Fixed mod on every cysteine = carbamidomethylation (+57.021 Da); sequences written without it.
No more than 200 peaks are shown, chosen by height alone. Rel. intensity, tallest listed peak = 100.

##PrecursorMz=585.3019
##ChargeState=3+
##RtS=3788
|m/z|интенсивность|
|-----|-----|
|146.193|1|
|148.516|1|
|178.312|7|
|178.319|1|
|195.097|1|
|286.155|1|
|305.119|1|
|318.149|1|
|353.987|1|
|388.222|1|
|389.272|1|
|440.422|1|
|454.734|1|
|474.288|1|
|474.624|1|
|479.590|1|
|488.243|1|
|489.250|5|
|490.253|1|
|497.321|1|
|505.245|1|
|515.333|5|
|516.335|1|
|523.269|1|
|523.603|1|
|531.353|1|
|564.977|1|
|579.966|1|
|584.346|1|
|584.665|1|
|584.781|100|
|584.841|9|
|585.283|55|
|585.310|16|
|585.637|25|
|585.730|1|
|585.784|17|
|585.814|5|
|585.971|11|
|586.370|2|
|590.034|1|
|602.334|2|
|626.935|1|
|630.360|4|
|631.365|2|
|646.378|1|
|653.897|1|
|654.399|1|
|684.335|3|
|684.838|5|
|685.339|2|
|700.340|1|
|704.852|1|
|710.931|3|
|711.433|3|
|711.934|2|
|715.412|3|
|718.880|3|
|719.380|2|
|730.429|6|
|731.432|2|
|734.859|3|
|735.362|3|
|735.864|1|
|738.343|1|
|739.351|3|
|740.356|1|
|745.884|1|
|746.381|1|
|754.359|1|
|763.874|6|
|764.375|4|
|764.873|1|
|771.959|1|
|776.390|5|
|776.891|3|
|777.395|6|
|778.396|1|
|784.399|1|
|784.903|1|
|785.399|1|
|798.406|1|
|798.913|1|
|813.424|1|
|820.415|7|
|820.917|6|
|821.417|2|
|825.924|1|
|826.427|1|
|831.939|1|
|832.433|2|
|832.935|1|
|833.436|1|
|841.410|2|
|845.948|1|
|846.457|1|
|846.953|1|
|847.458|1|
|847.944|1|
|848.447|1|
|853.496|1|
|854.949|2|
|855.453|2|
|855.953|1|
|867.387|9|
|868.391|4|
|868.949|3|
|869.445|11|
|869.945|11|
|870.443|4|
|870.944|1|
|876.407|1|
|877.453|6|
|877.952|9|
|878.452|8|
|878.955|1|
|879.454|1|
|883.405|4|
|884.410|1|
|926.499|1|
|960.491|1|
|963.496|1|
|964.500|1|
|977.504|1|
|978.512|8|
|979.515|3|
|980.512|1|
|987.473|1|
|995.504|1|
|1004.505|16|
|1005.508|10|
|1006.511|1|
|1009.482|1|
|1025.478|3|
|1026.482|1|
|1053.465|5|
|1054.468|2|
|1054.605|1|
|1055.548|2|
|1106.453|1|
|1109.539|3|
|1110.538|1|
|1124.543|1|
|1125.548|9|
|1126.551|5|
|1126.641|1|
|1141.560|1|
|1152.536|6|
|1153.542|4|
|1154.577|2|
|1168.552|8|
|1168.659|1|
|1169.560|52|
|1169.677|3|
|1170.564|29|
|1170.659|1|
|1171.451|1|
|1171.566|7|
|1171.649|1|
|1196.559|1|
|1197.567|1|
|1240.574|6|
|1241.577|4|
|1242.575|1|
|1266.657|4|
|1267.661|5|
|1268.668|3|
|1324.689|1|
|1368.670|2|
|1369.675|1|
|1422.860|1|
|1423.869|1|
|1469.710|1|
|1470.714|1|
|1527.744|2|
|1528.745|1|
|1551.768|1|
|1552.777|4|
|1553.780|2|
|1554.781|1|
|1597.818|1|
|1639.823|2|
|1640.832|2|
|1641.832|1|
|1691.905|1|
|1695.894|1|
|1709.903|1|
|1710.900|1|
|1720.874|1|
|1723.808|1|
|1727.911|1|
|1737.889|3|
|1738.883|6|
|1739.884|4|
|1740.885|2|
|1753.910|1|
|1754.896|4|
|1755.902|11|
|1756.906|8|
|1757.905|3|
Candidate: SVMPGLKM(ox)TM(ox)DKTGLL - 99%
PTMs: oxidation on M8 and oxidation on M10
Precursor error: +0.8 ppm
Bonds covered: 13 of 15
Source protein: Inter-alpha-trypsin inhibitor heavy chain H4 (ITIH4, Q14624)
Observed mass: 1752.884 Da
Stretches of unproven order: P4-G5, M8-T9
Peak assignments: 318.149 b3; 479.590 y13+++; 488.243 c5-H; 489.250 c5; 490.253 c5 13C; 515.333 z5; 516.335 z5 13C; 523.269 y14+++; 523.603 y14+++ 13C; 531.353 y5; 602.334 c6; 630.360 z6; 631.365 z6+H; 646.378 y6; 684.838 c12++; 685.339 c12++ 13C; 718.880 y13++; 719.380 y13++ 13C; 730.429 c7; 731.432 c7 13C; 735.362 c13++; 735.864 c13++ 13C; 763.874 c14++; 764.375 c14++ 13C; 764.873 c14++ 13C2; 776.390 z14++; 776.891 z14++ 13C; 777.395 z7; 778.396 z7 13C; 784.399 y14++; 784.903 y14++ 13C; 785.399 y14++ 13C2; 820.415 c15++; 820.917 c15++ 13C; 821.417 c15++ 13C2; 825.924 z15++; 826.427 z15++ 13C; 877.453 precursor++; 877.952 precursor++ 13C; 878.452 precursor++ 13C2; 878.955 precursor++ 13C3; 879.454 z8+H; 977.504 c9-H; 978.512 c9; 979.515 c9 13C; 980.512 c9 13C2; 1025.478 z9; 1026.482 z9+H; 1124.543 c10-H; 1125.548 c10; 1126.551 c10 13C; 1154.577 z10+H; 1240.574 c11; 1241.577 c11 13C; 1242.575 c11 13C2; 1266.657 z11; 1267.661 z11+H; 1268.668 z11+H 13C; 1324.689 z12+H; 1368.670 c12; 1369.675 c12 13C; 1469.710 c13; 1470.714 c13 13C; 1551.768 z14; 1552.777 z14+H; 1553.780 z14+H 13C; 1554.781 z14+H 13C2; 1639.823 c15; 1640.832 c15 13C; 1641.832 c15 13C2

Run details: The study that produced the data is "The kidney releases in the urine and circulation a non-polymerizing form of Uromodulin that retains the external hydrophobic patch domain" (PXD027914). In terms of species, the sample is from Homo sapiens. Recorded for this sample: method: Orbitrap Fusion Lumos, chymotrypsin digest, EThcD. The sample was digested using chymotrypsin. Precursors were fragmented using EThcD.